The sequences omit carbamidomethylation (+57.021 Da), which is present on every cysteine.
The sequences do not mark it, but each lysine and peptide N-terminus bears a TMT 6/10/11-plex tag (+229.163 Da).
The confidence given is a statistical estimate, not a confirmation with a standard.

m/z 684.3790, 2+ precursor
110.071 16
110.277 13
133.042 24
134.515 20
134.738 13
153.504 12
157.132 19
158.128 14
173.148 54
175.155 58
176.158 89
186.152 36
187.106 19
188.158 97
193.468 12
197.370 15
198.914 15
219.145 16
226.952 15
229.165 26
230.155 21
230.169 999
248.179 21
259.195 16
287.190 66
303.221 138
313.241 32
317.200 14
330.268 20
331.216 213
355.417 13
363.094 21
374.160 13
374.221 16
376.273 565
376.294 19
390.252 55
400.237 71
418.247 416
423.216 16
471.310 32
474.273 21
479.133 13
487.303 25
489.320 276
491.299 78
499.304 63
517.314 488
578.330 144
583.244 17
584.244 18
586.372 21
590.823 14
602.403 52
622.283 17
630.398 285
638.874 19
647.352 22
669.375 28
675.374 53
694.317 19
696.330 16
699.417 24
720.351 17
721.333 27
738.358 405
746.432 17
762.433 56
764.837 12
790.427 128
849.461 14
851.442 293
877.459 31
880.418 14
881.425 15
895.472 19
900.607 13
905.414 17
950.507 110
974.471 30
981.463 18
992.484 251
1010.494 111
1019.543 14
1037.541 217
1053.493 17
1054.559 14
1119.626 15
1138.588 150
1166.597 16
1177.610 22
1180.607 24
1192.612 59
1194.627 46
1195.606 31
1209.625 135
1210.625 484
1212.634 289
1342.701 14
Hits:
  TSVICSDK - 0.99
Formula: C52[13C]8H104N12[15N]2O19S
Bonds covered: 7 of 7
Measured neutral mass: 1366.743 Da
Termini: one end was not made by the enzyme
Ion assignments:
376.27 y1+
491.30 y2+
578.33 y3+
738.36 y4+
851.44 y5+
950.51 y6+
1037.54 y7+
331.22 b1+
418.25 b2+
517.31 b3+
630.40 b4+
790.43 b5+
877.46 b6+
992.48 b7+
474.27 y2-NH3+
720.35 y4-H2O+
721.33 y4-NH3+
400.24 b2-H2O+
499.30 b3-H2O+
974.47 b7-H2O+
303.22 a1+
390.25 a2+
489.32 a3+
602.40 a4+
762.43 a5+
849.46 a6+
675.37 parent-H2O++
187.11 int(SV)
363.09 int(CSD)
133.04 imm(C(cam))
230.17 cleaved tag

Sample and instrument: Proteolysis was carried out with trypsin. Fragmented using HCD.